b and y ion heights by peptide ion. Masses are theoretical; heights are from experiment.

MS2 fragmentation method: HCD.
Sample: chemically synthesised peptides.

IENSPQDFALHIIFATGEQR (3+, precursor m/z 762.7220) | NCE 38
[175.1190, 26] [y1+]|[243.1339, 71] [b2+]|[303.1775, 47] [y2+]|[357.1768, 14] [b3+]|[444.2089, 5] [b4+]|[489.2416, 15] [y4+]|[586.3146, 7] [y10++]|[590.2892, 22] [y5+]|[661.3264, 34] [y6+]|[751.9094, 3] [y13++]|
[808.3948, 79] [y7+]|[873.4521, 3] [y15++]|[921.4789, 100] [y8+]|[921.9785, 8] [y16++]|[1034.5629, 57] [y9+]|[1171.6218, 69] [y10+]|[1284.7059, 23] [y11+]|[1355.7430, 19] [y12+]|[1502.8114, 6] [y13+]|[1617.8384, 6] [y14+]|
[1745.8970, 3] [y15+]

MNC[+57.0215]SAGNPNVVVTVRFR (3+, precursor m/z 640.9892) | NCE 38
[175.1190, 25] [y1+]|[246.0907, 33] [b2+]|[322.1874, 7] [y2+]|[389.2401, 2] [y6++]|[406.1213, 9] [b3+]|[438.7743, 7] [y7++]|[478.2885, 2] [y3+]|[488.3085, 7] [y8++]|[545.3300, 7] [y9++]|[577.3569, 2] [y4+]|
[593.8564, 100] [y10++]|[650.8779, 14] [y11++]|[678.4045, 8] [y5+]|[679.3886, 49] [y12++]|[714.9072, 44] [y13++]|[758.4232, 57] [y14++]|[777.4730, 16] [y6+]|[838.4385, 29] [y15++]|[876.5414, 20] [y7+]|[895.4600, 8] [y16++]|
[975.6098, 6] [y8+]|[1089.6527, 6] [y9+]|[1186.7054, 9] [y10+]

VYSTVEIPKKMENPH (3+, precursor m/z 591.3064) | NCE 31
[156.0768, 60] [y1+]|[253.1295, 40] [y2+]|[263.1390, 29] [b2+]|[350.1711, 5] [b3+]|[367.1725, 5] [y3+]|[378.1789, 1] [y6++]|[442.2263, 2] [y7++]|[451.2187, 2] [b4+]|[490.7527, 21] [y8++]|[496.2150, 3] [y4+]|
[547.2948, 13] [y9++]|[611.8161, 12] [y10++]|[627.2555, 6] [y5+]|[661.3503, 14] [y11++]|[703.3734, 3] [b12++]|[711.8741, 18] [y12++]|[755.3901, 100] [y13++]|[760.3949, 5] [b13++]|[836.9218, 26] [y14++]|[883.4454, 3] [y7+]|
[980.4982, 56] [y8+]|[1093.5823, 5] [y9+]|[1222.6249, 5] [y10+]

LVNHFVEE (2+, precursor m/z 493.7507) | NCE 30
[148.0604, 100] [y1+]|[213.1598, 19] [b2+]|[277.1030, 12] [y2+]|[306.1686, 6] [b5++]|[327.2027, 3] [b3+]|[420.2242, 3] [b7++]|[464.2616, 28] [b4+]|[611.3300, 86] [b5+]|[710.3984, 73] [b6+]|[774.3417, 16] [y6+]|
[839.4410, 35] [b7+]|[873.4101, 9] [y7+]

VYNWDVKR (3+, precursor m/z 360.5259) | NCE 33
[175.1190, 76] [y1+]|[201.6448, 13] [y3++]|[263.1390, 4] [b2+]|[303.2139, 29] [y2+]|[352.1979, 15] [y5++]|[402.2823, 59] [y3+]|[409.2194, 14] [y6++]|[490.7511, 5] [y7++]|[517.3093, 100] [y4+]|[703.3886, 93] [y5+]|
[817.4315, 46] [y6+]

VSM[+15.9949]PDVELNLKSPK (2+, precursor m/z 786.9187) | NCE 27
[147.1128, 6] [y1+]|[244.1656, 12] [y2+]|[331.1976, 21] [y3+]|[334.1431, 12] [b3+]|[459.2926, 3] [y4+]|[572.3766, 3] [y5+]|[620.3508, 44] [y11++]|[645.2913, 3] [b6+]|[686.4196, 3] [y6+]|[693.8685, 38] [y12++]|
[737.3845, 26] [y13++]|[799.5036, 9] [y7+]|[928.5462, 18] [y8+]|[1027.6146, 9] [y9+]|[1114.5449, 6] [b10+]|[1239.6943, 100] [y11+]|[1329.6719, 6] [b12+]

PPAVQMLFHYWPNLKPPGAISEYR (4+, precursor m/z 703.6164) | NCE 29
[175.1190, 2] [y1+]|[195.1128, 1] [b2+]|[266.1499, 1] [b3+]|[338.1823, 12] [y2+]|[365.2183, 3] [b4+]|[446.7298, 11] [y8++]|[493.2769, 2] [b5+]|[495.2562, 100] [y9++]|[511.2680, 21] [b9++]|[554.2569, 3] [y4+]|
[559.3036, 3] [y10++]|[592.7997, 19] [b10++]|[608.3203, 2] [b15+++]|[624.3174, 3] [b6+]|[640.6711, 12] [b16+++]|[643.3320, 2] [y16+++]|[667.3409, 2] [y5+]|[672.8671, 3] [y12++]|[685.8394, 14] [b11++]|[692.3548, 2] [y17+++]|
[721.3936, 22] [y13++]|[734.3657, 2] [b12++]|[737.4014, 5] [b7+]|[738.3781, 3] [y6+]|[753.4030, 1] [b20+++]|[791.3872, 16] [b13++]|[795.3995, 5] [y7+]|[814.4332, 11] [y14++]|[816.4158, 2] [y20+++]|[825.4279, 3] [b22+++]|
[847.9292, 15] [b14++]|[849.4386, 4] [y21+++]|[873.1177, 1] [y22+++]|[884.4698, 8] [b8+]|[892.4523, 24] [y8+]|[895.9648, 5] [y15++]|[905.4686, 5] [y23+++]|[911.9767, 13] [b15++]|[964.4943, 2] [y16++]|[989.5051, 44] [y9+]|
[1021.5288, 4] [b9+]|[1038.0286, 1] [y17++]|[1117.6000, 2] [y10+]|[1184.5922, 4] [b10+]|[1273.6543, 2] [y21++]|[1370.6714, 6] [b11+]

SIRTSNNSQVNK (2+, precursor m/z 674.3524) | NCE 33
[147.1128, 49] [y1+]|[201.1234, 17] [b2+]|[261.1557, 100] [y2+]|[357.2245, 8] [b3+]|[360.2242, 21] [y3+]|[387.1987, 12] [b7++]|[430.7147, 28] [b8++]|[494.7440, 11] [b9++]|[659.3471, 23] [b6+]|[773.3900, 26] [b7+]|
[860.4221, 23] [b8+]|[988.4807, 80] [b9+]|[991.4803, 10] [y9+]|[1087.5491, 64] [b10+]|[1201.5920, 24] [b11+]

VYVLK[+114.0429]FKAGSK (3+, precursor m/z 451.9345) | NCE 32
[147.1128, 10] [y1+]|[234.1448, 5] [y2+]|[263.1390, 57] [b2+]|[291.1663, 15] [y3+]|[362.2074, 26] [b3+]|[440.2560, 40] [y7++]|[490.2984, 22] [y5+]|[496.7980, 100] [y8++]|[546.3322, 63] [y9++]|[627.8639, 39] [y10++]|
[637.3668, 80] [y6+]|[864.4978, 3] [b6+]|[879.5047, 65] [y7+]|[992.5887, 43] [y8+]|[1091.6571, 3] [y9+]

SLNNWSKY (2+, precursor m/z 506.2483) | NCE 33
[182.0812, 100] [y1+]|[201.1234, 51] [b2+]|[310.1761, 52] [y2+]|[397.2082, 48] [y3+]|[429.2092, 7] [b4+]|[583.2875, 28] [y4+]|[615.2885, 6] [b5+]|[697.3304, 23] [y5+]|[811.3734, 82] [y6+]|[924.4574, 4] [y7+]